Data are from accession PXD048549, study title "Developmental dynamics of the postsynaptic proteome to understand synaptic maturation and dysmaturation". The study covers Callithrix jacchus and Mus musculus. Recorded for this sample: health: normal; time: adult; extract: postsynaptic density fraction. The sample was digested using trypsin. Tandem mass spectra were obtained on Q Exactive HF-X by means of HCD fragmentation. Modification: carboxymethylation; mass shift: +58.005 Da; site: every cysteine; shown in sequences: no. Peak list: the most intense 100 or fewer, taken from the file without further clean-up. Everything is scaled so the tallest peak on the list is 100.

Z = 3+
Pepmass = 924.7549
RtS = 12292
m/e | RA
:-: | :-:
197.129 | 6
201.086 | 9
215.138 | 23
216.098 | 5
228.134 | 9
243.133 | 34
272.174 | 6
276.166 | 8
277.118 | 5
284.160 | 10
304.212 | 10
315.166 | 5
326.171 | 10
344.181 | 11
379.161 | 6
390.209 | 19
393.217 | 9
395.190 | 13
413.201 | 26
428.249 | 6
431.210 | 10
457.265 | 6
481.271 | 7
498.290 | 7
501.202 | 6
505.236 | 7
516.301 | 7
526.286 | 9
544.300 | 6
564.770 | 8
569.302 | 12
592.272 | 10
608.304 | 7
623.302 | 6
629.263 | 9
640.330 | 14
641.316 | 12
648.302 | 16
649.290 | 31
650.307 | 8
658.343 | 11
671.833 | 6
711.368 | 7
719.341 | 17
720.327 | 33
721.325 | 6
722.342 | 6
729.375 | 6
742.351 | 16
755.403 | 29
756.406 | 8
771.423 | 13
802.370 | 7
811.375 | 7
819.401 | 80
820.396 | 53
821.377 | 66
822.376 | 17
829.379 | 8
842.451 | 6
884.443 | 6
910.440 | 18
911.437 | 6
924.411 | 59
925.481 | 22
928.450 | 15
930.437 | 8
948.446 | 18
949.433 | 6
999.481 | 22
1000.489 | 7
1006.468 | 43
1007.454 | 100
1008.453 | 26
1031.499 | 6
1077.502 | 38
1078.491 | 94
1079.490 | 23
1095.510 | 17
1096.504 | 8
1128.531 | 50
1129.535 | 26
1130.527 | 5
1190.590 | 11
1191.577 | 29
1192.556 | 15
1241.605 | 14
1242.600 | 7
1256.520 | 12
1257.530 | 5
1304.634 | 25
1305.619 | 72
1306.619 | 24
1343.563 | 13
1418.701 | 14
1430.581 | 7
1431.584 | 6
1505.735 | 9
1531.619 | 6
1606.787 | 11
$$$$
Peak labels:
393.217 y(3) +M[Oxidation]VK
608.304 y(5) +SQ
722.342 y(6) +N
819.401 y(7) +P
948.446 y(8) +E
1095.510 y(9) +F
1256.520 y(10) +C
1343.563 y(11) +S
1430.581 y(12) +S
1531.619 y(13) +T
501.202 b(4)
629.263 b(5) +Q
742.351 b(6) +L
829.379 b(7) +S
928.450 b(8) +V
999.481 b(9) +A
1128.531 b(10) +E
564.770 b(10)^2
1241.605 b(11) +I
671.833 b(12)^2 +T
755.403 y(7)-CH4SO
802.370 y(7)-NH3
884.443 y(8)-CH4SO
930.437 y(8)-H2O
1077.502 y(9)-H2O
1078.491 y(9)-NH3
1007.454 y(18)-NH3^2
1192.556 y(21)-NH3^2
811.375 b(7)-H2O
910.440 b(8)-H2O
197.129 int. IT-H2O
201.086 int. AE
215.138 int. IT
216.098 int. SQ
243.133 int. EI
277.118 int. FE
326.171 int. EIT-H2O
344.181 int. EIT
428.249 int. QLSV
431.210 int. EITS
756.406 y(7)-CH4SO iso1
911.437 b(8)-H2O iso1
1000.489 b(9) iso1
1079.490 y(9)-NH3 iso1
1096.504 y(9) iso1
1129.535 b(10) iso1
1242.600 b(11) iso1
1257.530 y(10) iso1
1431.584 y(12) iso1
Proposed sequence: AYHEQLSVAEITSSCFEPNSQM[Oxidation]VK
Confidence in the match: 99%
Theoretical neutral mass: 2771.2418 Da
Intensity explained: 50%
Backbone bonds with an ion: 17 of 23
Residues the ladder does not order: A1-E4, S20-Q21, M22-K24